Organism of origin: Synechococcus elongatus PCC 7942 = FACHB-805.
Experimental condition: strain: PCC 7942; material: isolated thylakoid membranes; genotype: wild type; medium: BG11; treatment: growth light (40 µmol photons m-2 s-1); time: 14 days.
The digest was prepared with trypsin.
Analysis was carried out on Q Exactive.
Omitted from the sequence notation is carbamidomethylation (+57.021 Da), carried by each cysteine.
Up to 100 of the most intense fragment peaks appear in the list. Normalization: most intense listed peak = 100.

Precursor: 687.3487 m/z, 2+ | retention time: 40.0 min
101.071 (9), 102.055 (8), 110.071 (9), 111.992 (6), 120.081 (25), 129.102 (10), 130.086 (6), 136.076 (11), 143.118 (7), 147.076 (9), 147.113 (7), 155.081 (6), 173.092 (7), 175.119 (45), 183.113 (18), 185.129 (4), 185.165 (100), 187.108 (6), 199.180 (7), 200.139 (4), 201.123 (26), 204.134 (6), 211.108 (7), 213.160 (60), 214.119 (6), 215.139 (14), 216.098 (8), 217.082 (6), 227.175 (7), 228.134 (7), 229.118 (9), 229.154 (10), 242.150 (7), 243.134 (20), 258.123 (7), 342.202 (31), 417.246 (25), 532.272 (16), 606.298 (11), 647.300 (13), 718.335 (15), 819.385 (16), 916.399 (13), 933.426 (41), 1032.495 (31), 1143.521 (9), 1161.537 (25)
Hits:
1. VIEVNTADDLER 99%
Modifications: none | Error: -0.4 ppm | Bonds covered: 9 of 11 | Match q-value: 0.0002 | Species: Synechococcus elongatus | Observed mass: 1372.683 Da | Residues the ladder does not order: V1-I2, L10-E11
Peak annotations:
- 175.119: y1
- 417.246: y3
- 532.272: y4
- 647.300: y5
- 718.335: y6
- 819.385: y7
- 933.426: y8
- 1032.495: y9
- 1161.537: y10
- 213.160: b2
- 342.202: b3
- 916.399: y8-NH3
- 1143.521: y10-H2O
- 185.165: a2
- 155.081: int. TA-H2O
- 173.092: int. TA
- 201.123: int. EV-CO
- 211.108: int. EV-H2O
- 214.119: int. VN
- 215.139: int. IE-CO
- 216.098: int. NT
- 229.118: int. EV
- 243.134: int. IE
- 102.055: immonium E